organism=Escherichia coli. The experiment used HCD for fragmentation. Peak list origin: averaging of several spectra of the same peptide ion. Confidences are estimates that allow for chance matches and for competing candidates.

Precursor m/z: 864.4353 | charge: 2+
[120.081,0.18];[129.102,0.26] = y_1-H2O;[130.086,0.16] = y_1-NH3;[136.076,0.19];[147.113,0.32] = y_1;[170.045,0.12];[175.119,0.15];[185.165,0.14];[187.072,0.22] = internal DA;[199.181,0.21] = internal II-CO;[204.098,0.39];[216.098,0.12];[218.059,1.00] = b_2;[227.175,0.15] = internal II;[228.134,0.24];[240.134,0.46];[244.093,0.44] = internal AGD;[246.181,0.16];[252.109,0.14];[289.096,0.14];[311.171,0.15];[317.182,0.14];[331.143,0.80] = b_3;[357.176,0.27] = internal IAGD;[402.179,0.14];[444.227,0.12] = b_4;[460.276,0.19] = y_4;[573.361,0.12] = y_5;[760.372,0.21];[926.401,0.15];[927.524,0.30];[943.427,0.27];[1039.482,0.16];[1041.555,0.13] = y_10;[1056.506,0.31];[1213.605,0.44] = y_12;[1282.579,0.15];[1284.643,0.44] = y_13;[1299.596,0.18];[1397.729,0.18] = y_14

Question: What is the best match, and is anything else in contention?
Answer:
1. GC[Carbamidomethyl]IIAGDNPDAALALEK, probability 0.99

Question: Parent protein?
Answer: Carbamoyl phosphate synthase small chain (carA, P0A6F1), residues 130 to 146.